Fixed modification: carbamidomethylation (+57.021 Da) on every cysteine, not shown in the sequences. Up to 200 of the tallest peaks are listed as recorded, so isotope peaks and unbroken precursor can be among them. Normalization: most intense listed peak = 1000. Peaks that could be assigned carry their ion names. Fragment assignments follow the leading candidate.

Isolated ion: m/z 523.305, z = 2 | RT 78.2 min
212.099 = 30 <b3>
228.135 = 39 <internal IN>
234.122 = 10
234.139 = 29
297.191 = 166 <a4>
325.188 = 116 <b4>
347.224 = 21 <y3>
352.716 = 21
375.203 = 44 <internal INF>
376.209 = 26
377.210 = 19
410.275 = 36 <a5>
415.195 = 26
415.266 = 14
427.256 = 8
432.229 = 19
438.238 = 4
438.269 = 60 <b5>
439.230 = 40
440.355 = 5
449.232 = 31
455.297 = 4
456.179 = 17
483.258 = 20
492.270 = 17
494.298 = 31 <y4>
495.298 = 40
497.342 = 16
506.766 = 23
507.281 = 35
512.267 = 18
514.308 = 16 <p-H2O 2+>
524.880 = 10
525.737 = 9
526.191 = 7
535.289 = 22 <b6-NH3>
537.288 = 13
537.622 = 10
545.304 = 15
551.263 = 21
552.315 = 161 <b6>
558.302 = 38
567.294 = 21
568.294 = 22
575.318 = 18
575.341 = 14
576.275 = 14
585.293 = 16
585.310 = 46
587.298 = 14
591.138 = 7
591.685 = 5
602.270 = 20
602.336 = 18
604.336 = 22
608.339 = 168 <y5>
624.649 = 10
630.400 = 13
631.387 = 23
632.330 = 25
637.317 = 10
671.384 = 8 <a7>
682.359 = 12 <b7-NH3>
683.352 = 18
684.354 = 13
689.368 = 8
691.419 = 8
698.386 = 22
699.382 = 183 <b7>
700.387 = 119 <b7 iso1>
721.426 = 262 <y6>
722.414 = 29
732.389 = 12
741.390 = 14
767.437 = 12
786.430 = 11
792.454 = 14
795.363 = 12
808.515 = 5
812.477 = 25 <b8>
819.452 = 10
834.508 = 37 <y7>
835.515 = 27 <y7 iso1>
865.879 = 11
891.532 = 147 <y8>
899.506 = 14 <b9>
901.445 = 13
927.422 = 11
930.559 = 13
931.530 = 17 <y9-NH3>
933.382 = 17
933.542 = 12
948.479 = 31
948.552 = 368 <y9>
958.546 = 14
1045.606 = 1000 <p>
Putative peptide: PGGIINFISK 0.99
Modifications: none
Molecular formula: C49H80N12O13
Matched intensity: 72%
Backbone bonds with an ion: 9 of 9
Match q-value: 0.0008
Order not fixed by the main ion series: none

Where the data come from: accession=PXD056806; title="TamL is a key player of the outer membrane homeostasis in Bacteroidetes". Source species: Flavobacterium johnsoniae. The sample: medium: CYE medium. For digestion, trypsin was used. The experiment used timsTOF Pro as its mass spectrometer.